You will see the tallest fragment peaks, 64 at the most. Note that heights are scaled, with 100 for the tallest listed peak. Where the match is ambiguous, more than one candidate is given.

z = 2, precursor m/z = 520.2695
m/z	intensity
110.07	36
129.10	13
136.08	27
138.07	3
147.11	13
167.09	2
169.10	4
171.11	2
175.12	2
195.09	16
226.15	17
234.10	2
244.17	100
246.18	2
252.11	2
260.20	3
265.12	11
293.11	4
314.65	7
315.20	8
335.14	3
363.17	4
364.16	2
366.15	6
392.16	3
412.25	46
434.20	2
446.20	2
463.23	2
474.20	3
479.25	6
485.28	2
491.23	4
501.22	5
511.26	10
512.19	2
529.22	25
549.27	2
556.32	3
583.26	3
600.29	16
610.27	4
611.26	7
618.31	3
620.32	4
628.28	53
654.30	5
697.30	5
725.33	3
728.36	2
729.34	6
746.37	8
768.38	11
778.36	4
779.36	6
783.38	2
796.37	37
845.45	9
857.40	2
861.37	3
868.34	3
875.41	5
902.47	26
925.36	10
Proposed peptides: {"HGGNYVPAPK": "near certain"}
Modified residues: none
Calculated mass: 1038.5247 Da
Matched intensity: 81%
Precursor neutral mass: 1038.524 Da
Ion assignments: y2 at 244.17; b6 at 628.28; y4 at 412.25; b8 at 796.37; imm. H at 110.07; imm. Y at 136.08; y9 at 902.47; b5 at 529.22; y2-H2O at 226.15; b2 at 195.09; a6 at 600.29; y1-H2O at 129.10; y1 at 147.11; a8 at 768.38; y8 at 845.45; y3 at 315.20; b6++ at 314.65; b6-NH3 at 611.26; b4 at 366.15; b9-H2O at 875.41; a5 at 501.22; b8-H2O at 778.36; b7++ at 363.17; internal PA at 169.10; b6-H2O at 610.27; b7 at 725.33; internal GNY at 335.14; internal GGNY at 392.16; b3 at 252.11; b3-H2O at 234.10; b5-NH3 at 512.19; a2 at 167.09; internal GNYV at 434.20

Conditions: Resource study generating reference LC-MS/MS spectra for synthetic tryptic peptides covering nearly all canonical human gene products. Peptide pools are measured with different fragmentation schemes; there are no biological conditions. Recorded for this sample: run type: standard. Fragmentation: HCD. The peptides are synthetic standards.